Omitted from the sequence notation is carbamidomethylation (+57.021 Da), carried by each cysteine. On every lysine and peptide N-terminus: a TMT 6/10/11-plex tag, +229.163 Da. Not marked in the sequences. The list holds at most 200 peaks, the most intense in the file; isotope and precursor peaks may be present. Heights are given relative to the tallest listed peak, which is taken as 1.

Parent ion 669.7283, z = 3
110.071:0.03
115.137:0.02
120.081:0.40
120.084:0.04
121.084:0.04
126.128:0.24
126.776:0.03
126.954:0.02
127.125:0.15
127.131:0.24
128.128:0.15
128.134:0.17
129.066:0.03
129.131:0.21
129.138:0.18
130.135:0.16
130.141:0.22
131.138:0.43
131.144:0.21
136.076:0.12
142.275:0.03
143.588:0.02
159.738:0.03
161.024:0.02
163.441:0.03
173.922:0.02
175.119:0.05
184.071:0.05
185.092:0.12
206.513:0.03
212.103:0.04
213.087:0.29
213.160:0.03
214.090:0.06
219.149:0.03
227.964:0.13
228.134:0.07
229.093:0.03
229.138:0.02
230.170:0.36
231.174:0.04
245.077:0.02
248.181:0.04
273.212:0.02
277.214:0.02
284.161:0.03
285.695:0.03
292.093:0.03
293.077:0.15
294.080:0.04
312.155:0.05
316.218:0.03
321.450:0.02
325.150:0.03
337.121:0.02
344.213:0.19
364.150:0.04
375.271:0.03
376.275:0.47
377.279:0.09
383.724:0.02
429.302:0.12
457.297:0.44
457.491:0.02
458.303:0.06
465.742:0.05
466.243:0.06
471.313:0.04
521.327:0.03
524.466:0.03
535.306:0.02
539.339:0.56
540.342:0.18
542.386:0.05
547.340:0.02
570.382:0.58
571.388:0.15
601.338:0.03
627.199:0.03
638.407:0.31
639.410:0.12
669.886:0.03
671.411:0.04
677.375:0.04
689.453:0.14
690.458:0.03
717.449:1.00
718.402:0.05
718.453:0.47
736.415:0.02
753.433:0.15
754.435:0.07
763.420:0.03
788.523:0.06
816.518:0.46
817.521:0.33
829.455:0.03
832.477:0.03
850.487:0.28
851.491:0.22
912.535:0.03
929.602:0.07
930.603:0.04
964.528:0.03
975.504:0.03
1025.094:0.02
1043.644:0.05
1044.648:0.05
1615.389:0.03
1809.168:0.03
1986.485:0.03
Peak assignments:
120.081: imm. F
121.084: imm. F isotope
126.128: reporter ion
127.125: reporter ion
127.131: reporter ion
128.128: reporter ion
128.134: reporter ion
129.131: reporter ion
129.138: reporter ion
130.135: reporter ion
130.141: reporter ion
131.138: reporter ion
131.144: reporter ion
136.076: imm. Y
185.092: internal PD-28
212.103: internal NP
213.087: internal PD
213.160: internal VI
214.090: internal PD isotope
228.134: internal IN
229.093: internal NN
229.138: internal IN isotope
230.170: whole tag
231.174: whole tag isotope
312.155: internal PDV
316.218: a1
344.213: b1
376.275: y1
377.279: y1 isotope
429.302: a2
457.297: b2
458.303: b2 isotope
521.327: y2-18
539.339: y2
540.342: y2 isotope
542.386: a3
570.382: b3
571.388: b3 isotope
638.407: y3
639.410: y3 isotope
689.453: a4
690.458: a4 isotope
717.449: b4
718.453: b4 isotope
736.415: y4-17
753.433: y4
754.435: y4 isotope
788.523: a5
816.518: b5
817.521: b5 isotope
832.477: y12^2
850.487: y5
851.491: y5 isotope
929.602: b6
930.603: b6 isotope
964.528: y6
1043.644: b7
1044.648: b7 isotope
Possible peptides:
- NILFVINNPDVYK: 99%
Modifications: only the fixed ones; Molecular formula: C89[13C]8H153N19[15N]2O24; Precursor mass error: +1.2 ppm; Bonds covered: 12 of 12; Protein's organism: Drosophila melanogaster

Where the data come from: Sample origin: Drosophila melanogaster. Sample conditions: material: embryos; time: 18-24 h after egg laying; extract: anti-HA immunoprecipitation; mixed conditions: BRWD3-HA IP and Oregon-R control IP, 3 replicates each. The sample was digested using trypsin. The peptide ions were fragmented by HCD; the mass spectrometer was Orbitrap Fusion.